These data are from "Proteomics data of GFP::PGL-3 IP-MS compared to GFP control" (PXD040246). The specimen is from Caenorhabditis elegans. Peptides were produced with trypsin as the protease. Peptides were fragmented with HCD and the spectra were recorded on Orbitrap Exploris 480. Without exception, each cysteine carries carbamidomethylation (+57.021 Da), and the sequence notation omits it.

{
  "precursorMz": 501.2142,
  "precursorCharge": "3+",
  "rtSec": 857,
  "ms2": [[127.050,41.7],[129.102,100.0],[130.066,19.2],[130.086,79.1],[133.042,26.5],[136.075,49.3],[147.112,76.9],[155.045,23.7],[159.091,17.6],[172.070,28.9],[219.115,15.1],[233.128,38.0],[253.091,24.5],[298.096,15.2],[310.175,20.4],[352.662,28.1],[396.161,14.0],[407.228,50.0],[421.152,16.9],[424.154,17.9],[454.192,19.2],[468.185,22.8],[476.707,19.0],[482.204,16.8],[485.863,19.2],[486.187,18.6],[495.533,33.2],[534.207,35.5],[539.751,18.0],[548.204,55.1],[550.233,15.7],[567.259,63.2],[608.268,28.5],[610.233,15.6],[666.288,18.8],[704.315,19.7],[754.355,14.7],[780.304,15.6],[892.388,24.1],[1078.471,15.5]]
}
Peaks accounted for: 129.102 = y1-H2O+, 130.086 = y1-NH3+, 133.042 = immonium C(cam), 136.075 = immonium Y, 147.112 = y1+, 155.045 = b2-NH3+, 159.091 = immonium W, 172.070 = b2+, 253.091 = internal DH, 298.096 = internal HC, 310.175 = y2+, 352.662 = y5++, 396.161 = a4+, 407.228 = y3+, 421.152 = internal CPY, 424.154 = b4+, 468.185 = b8++, 482.204 = y11+++, 495.533 = prec-NH3+++, 548.204 = b9++, 550.233 = y4-NH3+, 567.259 = y4+, 608.268 = y9++, 610.233 = b5+, 704.315 = y5+, 780.304 = b7-H2O+, 892.388 = y7+, 1078.471 = y8+
Top hit: GNDHWSTHCPYK [99%]
PTMs: only the fixed ones | Calculated mass: 1500.6204 Da | Cleavages seen: 10 of 11 | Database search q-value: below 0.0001 | Neutral mass: 1500.621 Da